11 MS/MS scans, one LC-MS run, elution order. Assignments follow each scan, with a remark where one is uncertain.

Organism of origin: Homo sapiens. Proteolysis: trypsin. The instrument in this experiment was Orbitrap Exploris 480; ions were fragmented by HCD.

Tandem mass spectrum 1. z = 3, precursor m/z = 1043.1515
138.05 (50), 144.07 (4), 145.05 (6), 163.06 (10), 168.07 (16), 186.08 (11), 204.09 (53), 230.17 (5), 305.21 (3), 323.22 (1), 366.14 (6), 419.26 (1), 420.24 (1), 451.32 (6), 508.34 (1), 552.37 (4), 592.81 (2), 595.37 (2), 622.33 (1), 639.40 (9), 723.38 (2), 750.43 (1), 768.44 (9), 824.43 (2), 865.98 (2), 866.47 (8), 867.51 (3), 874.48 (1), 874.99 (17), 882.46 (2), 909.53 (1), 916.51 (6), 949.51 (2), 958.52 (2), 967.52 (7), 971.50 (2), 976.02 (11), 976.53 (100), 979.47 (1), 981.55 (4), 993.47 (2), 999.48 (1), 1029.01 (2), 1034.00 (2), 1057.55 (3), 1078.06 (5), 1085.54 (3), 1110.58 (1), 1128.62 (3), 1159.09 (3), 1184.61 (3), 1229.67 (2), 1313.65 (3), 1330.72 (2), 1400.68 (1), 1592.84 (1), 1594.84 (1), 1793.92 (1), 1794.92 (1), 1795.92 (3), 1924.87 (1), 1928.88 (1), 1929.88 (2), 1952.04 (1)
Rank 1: (+304.21)-N(+1378.48)TTFNVESTK(+304.21) [90%]
Annotation:
mz,ion
451.32,y1+
552.37,y2+
639.40,y3+
768.44,y4+
867.51,y5+
1128.62,y7+
1229.67,y8+
1330.72,y9+
419.26,b1+
882.46,b5+
1110.58,b7+
750.43,y4-H2O+
138.05,HexNAc fragment
144.07,HexNAc fragment
168.07,HexNAc-2H2O
186.08,HexNAc-H2O
204.09,HexNAc
366.14,HexHexNAc
874.99,Y0++
976.53,Y1++
1078.06,Y2++
1159.09,Y3++
1952.04,Y1+
305.21,whole tag

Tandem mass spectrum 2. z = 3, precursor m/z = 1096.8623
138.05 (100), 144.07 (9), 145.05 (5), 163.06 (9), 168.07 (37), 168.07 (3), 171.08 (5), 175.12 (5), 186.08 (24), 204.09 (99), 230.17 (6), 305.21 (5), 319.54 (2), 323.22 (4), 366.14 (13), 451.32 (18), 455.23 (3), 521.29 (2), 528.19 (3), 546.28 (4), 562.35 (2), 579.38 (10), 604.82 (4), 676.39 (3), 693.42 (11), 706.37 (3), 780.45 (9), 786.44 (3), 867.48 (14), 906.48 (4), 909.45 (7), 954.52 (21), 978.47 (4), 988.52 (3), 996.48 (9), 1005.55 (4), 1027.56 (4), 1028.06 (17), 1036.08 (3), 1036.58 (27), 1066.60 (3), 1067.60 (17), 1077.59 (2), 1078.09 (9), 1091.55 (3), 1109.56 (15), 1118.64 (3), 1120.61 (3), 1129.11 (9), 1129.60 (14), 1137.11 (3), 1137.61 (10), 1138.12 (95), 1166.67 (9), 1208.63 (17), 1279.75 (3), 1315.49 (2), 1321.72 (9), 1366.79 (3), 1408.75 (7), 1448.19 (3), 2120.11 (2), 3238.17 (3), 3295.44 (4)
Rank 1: (+304.21)-SEN(+1216.42)ASLVLSSSNQK(+304.21) [90%]
Annotation:
mz,ion
451.32,y1+
579.38,y2+
693.42,y3+
780.45,y4+
867.48,y5+
954.52,y6+
1067.60,y7+
1166.67,y8+
1279.75,y9+
1366.79,y10+
521.29,b2+
706.37,b4+
906.48,b6+
1005.55,b7+
1118.64,b8+
562.35,y2-NH3+
676.39,y3-NH3+
988.52,b7-NH3+
138.05,HexNAc fragment
144.07,HexNAc fragment
168.07,HexNAc-2H2O
186.08,HexNAc-H2O
204.09,HexNAc
366.14,HexHexNAc
528.19,Hex2HexNAc
1036.58,Y0++
1138.12,Y1++
305.21,whole tag

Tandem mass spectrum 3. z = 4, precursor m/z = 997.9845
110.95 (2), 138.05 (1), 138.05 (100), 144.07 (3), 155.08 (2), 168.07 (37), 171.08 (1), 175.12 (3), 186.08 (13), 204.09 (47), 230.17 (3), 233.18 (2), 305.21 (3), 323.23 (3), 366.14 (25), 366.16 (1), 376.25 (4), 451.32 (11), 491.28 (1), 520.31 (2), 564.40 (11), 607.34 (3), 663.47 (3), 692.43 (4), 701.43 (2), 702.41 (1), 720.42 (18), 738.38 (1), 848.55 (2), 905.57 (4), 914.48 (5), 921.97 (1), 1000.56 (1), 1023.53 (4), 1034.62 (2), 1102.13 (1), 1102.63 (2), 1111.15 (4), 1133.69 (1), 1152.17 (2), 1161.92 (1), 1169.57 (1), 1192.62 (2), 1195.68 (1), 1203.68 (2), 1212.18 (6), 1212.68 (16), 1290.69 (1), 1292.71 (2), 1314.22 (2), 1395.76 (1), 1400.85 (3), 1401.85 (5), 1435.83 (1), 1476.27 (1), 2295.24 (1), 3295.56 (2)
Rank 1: no confident match

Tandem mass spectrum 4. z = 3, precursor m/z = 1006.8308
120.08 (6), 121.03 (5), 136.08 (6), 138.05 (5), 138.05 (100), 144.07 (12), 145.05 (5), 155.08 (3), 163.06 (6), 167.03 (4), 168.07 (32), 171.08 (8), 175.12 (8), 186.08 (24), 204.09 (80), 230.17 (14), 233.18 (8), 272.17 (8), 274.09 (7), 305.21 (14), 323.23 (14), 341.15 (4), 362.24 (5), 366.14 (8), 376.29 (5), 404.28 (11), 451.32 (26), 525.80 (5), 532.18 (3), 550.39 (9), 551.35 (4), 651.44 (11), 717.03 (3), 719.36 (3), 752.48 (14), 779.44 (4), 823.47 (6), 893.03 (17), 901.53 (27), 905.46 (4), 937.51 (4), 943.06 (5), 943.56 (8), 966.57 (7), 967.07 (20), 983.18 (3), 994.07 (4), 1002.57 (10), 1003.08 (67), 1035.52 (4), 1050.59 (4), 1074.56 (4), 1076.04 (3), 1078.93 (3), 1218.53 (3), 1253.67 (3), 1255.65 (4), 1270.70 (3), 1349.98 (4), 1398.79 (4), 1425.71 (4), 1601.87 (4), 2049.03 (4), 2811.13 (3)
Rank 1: (+304.21)-VFGSQN(+1216.42)LTTVK(+304.21) [90%]
Annotation:
mz,ion
451.32,y1+
550.39,y2+
651.44,y3+
752.48,y4+
1398.79,y10+
404.28,b1+
551.35,b2+
823.47,b5+
937.51,b6+
1050.59,b7+
376.29,a1+
138.05,HexNAc fragment
144.07,HexNAc fragment
168.07,HexNAc-2H2O
186.08,HexNAc-H2O
204.09,HexNAc
366.14,HexHexNAc
901.53,Y0++
1003.08,Y1++
120.08,imm. F
305.21,whole tag

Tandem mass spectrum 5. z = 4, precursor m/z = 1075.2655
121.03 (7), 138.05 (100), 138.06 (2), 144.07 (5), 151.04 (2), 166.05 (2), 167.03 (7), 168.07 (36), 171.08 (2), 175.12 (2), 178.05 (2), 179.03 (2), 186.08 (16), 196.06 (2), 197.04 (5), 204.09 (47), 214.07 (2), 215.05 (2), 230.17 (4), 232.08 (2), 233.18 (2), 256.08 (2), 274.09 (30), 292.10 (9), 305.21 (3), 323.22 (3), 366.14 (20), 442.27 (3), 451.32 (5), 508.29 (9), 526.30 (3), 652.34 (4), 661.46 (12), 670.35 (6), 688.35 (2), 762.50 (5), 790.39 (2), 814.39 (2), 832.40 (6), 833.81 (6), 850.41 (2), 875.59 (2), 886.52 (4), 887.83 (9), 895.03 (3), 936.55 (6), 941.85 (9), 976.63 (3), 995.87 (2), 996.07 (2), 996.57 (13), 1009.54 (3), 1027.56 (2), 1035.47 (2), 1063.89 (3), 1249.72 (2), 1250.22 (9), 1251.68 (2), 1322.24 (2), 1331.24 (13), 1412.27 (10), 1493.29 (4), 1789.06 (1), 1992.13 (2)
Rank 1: (+304.21)-HANWTLTPLK(+304.21), glycosylated (about 2508 Da of glycan, composition uncertain), taking the precursor as the M+1 isotope peak [90%]
Annotation:
mz,ion
451.32,y1+
661.46,y3+
762.50,y4+
875.59,y5+
976.63,y6+
442.27,b1+
1027.56,b6+
138.05,HexNAc fragment
144.07,HexNAc fragment
168.07,HexNAc-2H2O
186.08,HexNAc-H2O
204.09,HexNAc
366.14,HexHexNAc
895.03,Y0++
996.57,Y1++
1789.06,Y0+
1992.13,Y1+
305.21,whole tag

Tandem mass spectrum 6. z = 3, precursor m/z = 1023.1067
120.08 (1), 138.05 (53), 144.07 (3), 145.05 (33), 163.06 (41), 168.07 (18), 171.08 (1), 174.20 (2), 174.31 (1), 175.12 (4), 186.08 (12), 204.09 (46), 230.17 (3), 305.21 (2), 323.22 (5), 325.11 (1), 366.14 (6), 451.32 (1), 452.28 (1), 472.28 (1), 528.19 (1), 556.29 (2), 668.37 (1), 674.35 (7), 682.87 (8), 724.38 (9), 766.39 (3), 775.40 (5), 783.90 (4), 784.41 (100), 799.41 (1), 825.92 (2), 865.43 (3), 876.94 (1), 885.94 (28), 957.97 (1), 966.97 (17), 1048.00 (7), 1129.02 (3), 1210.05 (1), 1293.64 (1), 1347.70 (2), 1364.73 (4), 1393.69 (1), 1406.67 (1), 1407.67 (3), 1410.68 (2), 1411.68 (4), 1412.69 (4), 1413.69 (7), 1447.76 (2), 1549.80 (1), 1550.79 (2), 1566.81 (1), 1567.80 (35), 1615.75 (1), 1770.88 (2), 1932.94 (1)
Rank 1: (+304.21)-FN(+1702.58)GSVSFFR [90%]
Annotation:
mz,ion
175.12,y1+
556.29,y4+
799.41,y7+
452.28,b1+
724.38,y6-H2O+
138.05,HexNAc fragment
144.07,HexNAc fragment
168.07,HexNAc-2H2O
186.08,HexNAc-H2O
204.09,HexNAc
366.14,HexHexNAc
528.19,Hex2HexNAc
682.87,Y0++
784.41,Y1++
885.94,Y2++
966.97,Y3++
1048.00,Y4++
1129.02,Y5++
1364.73,Y0+
1567.80,Y1+
1770.88,Y2+
1932.94,Y3+
120.08,imm. F
305.21,whole tag

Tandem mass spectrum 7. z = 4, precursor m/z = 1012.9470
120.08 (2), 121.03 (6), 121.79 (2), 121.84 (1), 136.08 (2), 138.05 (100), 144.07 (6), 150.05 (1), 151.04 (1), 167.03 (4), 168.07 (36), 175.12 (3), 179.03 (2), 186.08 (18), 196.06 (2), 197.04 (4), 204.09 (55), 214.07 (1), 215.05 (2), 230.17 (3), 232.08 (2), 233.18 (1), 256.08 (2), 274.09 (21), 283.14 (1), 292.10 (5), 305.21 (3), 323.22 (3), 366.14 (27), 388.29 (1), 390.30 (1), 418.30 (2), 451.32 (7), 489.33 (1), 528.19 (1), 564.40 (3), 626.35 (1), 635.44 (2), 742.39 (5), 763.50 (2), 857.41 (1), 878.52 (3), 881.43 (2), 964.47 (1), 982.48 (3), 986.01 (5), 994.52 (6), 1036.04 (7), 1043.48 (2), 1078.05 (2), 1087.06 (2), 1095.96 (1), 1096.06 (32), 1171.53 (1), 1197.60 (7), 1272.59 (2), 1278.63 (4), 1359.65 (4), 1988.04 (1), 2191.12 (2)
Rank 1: (+304.21)-LANLTQGEDQYYLR plus an N-glycan near 2061 Da; its composition is open [90%]
Annotation:
mz,ion
175.12,y1+
742.39,y5+
857.41,y6+
1043.48,y8+
1171.53,y9+
1272.59,y10+
418.30,b1+
489.33,b2+
390.30,a1+
138.05,HexNAc fragment
144.07,HexNAc fragment
168.07,HexNAc-2H2O
186.08,HexNAc-H2O
204.09,HexNAc
366.14,HexHexNAc
528.19,Hex2HexNAc
994.52,Y0++
1096.06,Y1++
1197.60,Y2++
1278.63,Y3++
1359.65,Y4++
1988.04,Y0+
2191.12,Y1+
136.08,imm. Y
305.21,whole tag

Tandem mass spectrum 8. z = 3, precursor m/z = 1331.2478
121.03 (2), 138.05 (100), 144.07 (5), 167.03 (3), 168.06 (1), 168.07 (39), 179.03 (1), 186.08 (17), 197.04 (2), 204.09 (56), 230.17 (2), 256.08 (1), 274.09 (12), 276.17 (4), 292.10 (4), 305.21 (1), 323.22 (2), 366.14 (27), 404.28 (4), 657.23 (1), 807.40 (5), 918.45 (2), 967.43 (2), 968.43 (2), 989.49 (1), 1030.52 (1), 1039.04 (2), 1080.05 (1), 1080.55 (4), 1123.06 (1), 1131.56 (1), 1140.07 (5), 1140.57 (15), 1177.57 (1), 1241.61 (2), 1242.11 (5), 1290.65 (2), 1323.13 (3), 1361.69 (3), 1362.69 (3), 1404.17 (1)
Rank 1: (+304.21)-VC(+57.02)QDC(+57.02)PLLAPLN(+1913.68)DTR selected as M+2 [90%]
Annotation:
mz,ion
276.17,y2+
404.28,b1+
807.40,b4+
967.43,b5+
1177.57,b7+
1290.65,b8+
1361.69,b9+
138.05,HexNAc fragment
144.07,HexNAc fragment
168.07,HexNAc-2H2O
186.08,HexNAc-H2O
204.09,HexNAc
274.09,NeuAc-H2O
292.10,NeuAc
366.14,HexHexNAc
657.23,HexHexNAcNeuAc
1140.07,Y1++
1241.61,Y2++
305.21,whole tag
968.43,b5+ iso1
1140.57,Y1++ iso1
1242.11,Y2++ iso1
1362.69,b9+ iso1

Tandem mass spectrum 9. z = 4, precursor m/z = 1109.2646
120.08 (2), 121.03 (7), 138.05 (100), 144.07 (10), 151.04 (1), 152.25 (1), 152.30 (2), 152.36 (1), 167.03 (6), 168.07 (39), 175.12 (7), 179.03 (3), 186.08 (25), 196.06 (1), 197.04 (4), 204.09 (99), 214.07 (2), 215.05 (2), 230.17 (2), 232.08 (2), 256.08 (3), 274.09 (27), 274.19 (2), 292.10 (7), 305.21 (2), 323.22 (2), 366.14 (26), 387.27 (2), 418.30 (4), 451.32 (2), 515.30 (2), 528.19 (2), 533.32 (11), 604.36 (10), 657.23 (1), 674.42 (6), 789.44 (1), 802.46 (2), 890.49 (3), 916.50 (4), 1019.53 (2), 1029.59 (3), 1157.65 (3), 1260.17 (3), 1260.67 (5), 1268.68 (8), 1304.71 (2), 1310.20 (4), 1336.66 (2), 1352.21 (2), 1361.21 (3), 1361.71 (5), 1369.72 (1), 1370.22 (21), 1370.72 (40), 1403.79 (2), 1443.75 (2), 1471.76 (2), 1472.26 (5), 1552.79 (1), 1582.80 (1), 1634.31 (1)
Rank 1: (+304.21)-LDAPTNLQFVNETDSTVLVR plus an N-glycan near 1898 Da; its composition is open [90%]
Annotation:
mz,ion
175.12,y1+
274.19,y2+
387.27,y3+
674.42,y6+
789.44,y7+
890.49,y8+
1019.53,y9+
418.30,b1+
533.32,b2+
604.36,b3+
802.46,b5+
916.50,b6+
1029.59,b7+
1157.65,b8+
1304.71,b9+
1403.79,b10+
1361.71,y12-H2O+
138.05,HexNAc fragment
144.07,HexNAc fragment
168.07,HexNAc-2H2O
186.08,HexNAc-H2O
204.09,HexNAc
274.09,NeuAc-H2O
292.10,NeuAc
366.14,HexHexNAc
528.19,Hex2HexNAc
657.23,HexHexNAcNeuAc
1268.68,Y0++
1370.22,Y1++
1471.76,Y2++
1552.79,Y3++
120.08,imm. F
305.21,whole tag
1370.72,Y1++ iso1
1472.26,Y2++ iso1

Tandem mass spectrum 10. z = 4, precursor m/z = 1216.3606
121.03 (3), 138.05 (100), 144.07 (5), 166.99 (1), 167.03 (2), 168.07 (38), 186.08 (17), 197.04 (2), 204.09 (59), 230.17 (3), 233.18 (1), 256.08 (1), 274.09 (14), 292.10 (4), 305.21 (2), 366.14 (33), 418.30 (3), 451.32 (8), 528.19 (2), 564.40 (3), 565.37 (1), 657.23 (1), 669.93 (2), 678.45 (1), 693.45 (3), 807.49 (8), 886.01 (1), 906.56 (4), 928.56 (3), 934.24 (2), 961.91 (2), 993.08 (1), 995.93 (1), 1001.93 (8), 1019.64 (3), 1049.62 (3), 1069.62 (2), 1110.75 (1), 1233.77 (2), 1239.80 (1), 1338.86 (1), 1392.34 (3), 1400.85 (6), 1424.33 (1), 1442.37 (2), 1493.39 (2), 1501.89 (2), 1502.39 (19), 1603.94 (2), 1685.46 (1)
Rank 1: (+304.21)-IFLK(+304.21)EVNDTLLVNELK(+304.21) with an N-glycan of about 2061 Da, composition not settled, taking the precursor as the M+1 isotope peak [90%]
Annotation:
mz,ion
451.32,y1+
564.40,y2+
693.45,y3+
807.49,y4+
906.56,y5+
1019.64,y6+
1233.77,y8+
418.30,b1+
565.37,b2+
678.45,b3+
1110.75,b4+
1239.80,b5+
1338.86,b6+
669.93,b6++
138.05,HexNAc fragment
144.07,HexNAc fragment
168.07,HexNAc-2H2O
186.08,HexNAc-H2O
204.09,HexNAc
366.14,HexHexNAc
528.19,Hex2HexNAc
934.24,Y0+++
1001.93,Y1+++
1069.62,Y2+++
1400.85,Y0++
1502.39,Y1++
1603.94,Y2++
305.21,whole tag

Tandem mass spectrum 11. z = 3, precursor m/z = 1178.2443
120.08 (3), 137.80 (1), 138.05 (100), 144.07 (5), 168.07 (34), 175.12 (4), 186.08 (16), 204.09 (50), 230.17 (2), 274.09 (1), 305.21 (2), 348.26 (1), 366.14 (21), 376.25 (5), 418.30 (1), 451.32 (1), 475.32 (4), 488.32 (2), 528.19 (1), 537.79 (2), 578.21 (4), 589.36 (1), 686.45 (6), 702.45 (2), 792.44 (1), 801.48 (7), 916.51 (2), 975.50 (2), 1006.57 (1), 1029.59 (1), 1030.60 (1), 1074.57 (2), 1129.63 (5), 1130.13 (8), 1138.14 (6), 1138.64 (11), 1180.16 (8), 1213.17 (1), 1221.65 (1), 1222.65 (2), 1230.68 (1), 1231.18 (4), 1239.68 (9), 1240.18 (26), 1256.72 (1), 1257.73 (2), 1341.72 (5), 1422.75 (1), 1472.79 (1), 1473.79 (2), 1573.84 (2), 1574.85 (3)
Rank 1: none found